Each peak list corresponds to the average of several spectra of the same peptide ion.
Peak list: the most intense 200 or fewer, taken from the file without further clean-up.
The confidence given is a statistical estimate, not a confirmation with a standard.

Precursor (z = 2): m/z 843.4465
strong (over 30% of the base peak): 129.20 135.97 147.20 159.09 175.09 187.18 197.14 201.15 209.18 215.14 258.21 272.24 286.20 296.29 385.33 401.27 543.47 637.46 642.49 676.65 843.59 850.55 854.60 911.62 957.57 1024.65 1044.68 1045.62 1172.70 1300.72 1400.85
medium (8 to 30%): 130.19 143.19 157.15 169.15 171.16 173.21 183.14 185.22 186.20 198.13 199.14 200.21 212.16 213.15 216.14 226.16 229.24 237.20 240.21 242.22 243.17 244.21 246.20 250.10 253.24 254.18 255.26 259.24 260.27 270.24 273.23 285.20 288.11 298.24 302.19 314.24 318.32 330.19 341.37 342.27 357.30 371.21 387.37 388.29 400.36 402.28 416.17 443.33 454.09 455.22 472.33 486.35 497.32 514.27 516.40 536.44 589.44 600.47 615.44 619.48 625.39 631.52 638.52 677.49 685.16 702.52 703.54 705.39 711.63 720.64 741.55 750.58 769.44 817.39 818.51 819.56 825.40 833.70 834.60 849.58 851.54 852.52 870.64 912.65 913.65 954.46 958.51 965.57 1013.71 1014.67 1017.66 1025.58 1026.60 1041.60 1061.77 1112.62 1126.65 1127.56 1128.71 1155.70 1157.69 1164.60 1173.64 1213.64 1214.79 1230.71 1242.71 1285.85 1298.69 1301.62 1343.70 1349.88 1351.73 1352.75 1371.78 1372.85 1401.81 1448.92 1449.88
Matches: {"VWDLQSSEVVASLPR": "secure, 99%"}
Chemical formula: C75H120N20O24
Calculated mass: 1684.8784 Da
Bond coverage: 13 of 14
Order not fixed by the main ion series: V1-W2
What each peak is: 157.15: y1-H2O, 159.09: immonium W, 175.09: y1, 255.26: y2-NH3, 258.21: a2, 272.24: y2, 286.20: b2, 385.33: y3, 401.27: b3, 402.28: b3 iso1, 472.33: y4, 486.35: a4, 514.27: b4, 543.47: y5, 625.39: b5-NH3, 642.49: y6, 741.55: y7, 834.60: prec-H2O^2, 870.64: y8, 957.57: y9, 958.51: y9 iso1, 1044.68: y10, 1045.62: y10 iso1, 1126.65: b10-NH3, 1155.70: y11-NH3, 1172.70: y11, 1173.64: y11 iso1, 1214.79: b11, 1285.85: y12, 1400.85: y13, 1401.81: y13 iso1

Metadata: The sample derives from Zea mays. Fragmentation was carried out by HCD. MS2 resolution: low (0.5 m/z tolerance).